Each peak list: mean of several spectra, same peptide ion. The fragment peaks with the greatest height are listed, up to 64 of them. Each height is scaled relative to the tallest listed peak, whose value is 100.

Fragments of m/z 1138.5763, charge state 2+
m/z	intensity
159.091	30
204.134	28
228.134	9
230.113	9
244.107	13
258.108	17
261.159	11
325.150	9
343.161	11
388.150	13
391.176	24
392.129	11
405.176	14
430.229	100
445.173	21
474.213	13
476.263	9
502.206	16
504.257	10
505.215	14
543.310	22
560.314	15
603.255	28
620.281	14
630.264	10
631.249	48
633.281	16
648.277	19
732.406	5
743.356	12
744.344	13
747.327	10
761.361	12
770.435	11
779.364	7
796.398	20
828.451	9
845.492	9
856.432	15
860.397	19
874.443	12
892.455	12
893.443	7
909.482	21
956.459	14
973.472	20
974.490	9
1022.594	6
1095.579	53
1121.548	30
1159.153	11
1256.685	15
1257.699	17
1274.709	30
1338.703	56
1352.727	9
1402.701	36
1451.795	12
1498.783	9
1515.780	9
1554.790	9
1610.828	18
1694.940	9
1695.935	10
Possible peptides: {"QEFGWIIPM(+15.99)M(+15.99)LQNLLPEGK": 0.99}
PTMs: oxidation on M9 and oxidation on M10; Molecular formula: C104H162N24O29S2; Calculated mass: 2275.1381 Da; Share of listed intensity explained: 55%; Bond coverage: 9 of 18; Protein: Carboxylesterase 1C (Ces1c, P23953); Position in protein: 341-359; Order not shown by the fragments: Q1-E2, G4-W5, P8-Q12, N13-L14, P16-E17, G18-K19
Peak annotations:
159.091	30	immonium W
204.134	28	y2
228.134	9	internal-NL
230.113	9	a2
244.107	13	internal-GW
258.108	17	b2
261.159	11	?
325.150	9	?
343.161	11	?
388.150	13	b3-NH3
391.176	24	internal-FGW
392.129	11	internal-PM(+15.99)M(+15.99)
405.176	14	b3
430.229	100	y4
445.173	21	b4-NH3
474.213	13	?
476.263	9	?
502.206	16	?
504.257	10	internal-FGWI
505.215	14	internal-IPM(+15.99)M(+15.99)
543.310	22	y5
560.314	15	?
603.255	28	?
620.281	14	a5
630.264	10	b5-H2O
631.249	48	b5-NH3
633.281	16	internal-PM(+15.99)M(+15.99)LQ
648.277	19	b5
732.406	5	?
743.356	12	b6-H2O
744.344	13	?
747.327	10	?
761.361	12	b6
770.435	11	y7
779.364	7	?
796.398	20	?
828.451	9	?
845.492	9	?
856.432	15	b7-H2O
860.397	19	?
874.443	12	b7
892.455	12	?
893.443	7	?
909.482	21	?
956.459	14	?
973.472	20	?
974.490	9	?
1022.594	6	?
1095.579	53	?
1121.548	30	?
1159.153	11	?
1256.685	15	?
1257.699	17	?
1274.709	30	?
1338.703	56	y12-CH4SO
1352.727	9	?
1402.701	36	y12
1451.795	12	y13-CH4SO
1498.783	9	?
1515.780	9	y13
1554.790	9	?
1610.828	18	?
1694.940	9	?
1695.935	10	?

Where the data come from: Source organism: Mus musculus. Ion dissociation was performed by HCD.